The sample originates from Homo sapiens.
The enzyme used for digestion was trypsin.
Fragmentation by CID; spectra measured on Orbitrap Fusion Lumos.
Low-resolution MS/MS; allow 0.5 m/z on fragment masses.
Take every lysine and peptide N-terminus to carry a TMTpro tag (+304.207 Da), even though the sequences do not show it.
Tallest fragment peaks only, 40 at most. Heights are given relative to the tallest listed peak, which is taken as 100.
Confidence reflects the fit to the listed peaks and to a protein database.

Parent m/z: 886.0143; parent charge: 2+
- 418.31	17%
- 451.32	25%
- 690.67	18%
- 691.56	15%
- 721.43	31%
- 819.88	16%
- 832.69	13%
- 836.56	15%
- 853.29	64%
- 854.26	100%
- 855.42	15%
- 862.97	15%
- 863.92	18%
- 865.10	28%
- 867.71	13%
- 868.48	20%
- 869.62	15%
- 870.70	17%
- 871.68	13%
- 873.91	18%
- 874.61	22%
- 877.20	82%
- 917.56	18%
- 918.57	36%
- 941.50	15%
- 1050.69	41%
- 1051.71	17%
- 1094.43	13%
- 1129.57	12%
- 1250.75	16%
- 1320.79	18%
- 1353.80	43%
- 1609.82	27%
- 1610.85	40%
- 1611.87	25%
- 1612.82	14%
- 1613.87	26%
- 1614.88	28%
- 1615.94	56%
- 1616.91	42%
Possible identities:
1) ISSEPVPGEIIAVR (toss-up)
Neutral mass: 1770.014 Da
Annotation:
1050.69,y(10)
1353.80,y(13)
418.31,b(1)
721.43,b(4)
917.56,b(6)
836.56,y(8)-H2O
877.20,p-H2O²⁺
1051.71,y(10) isotope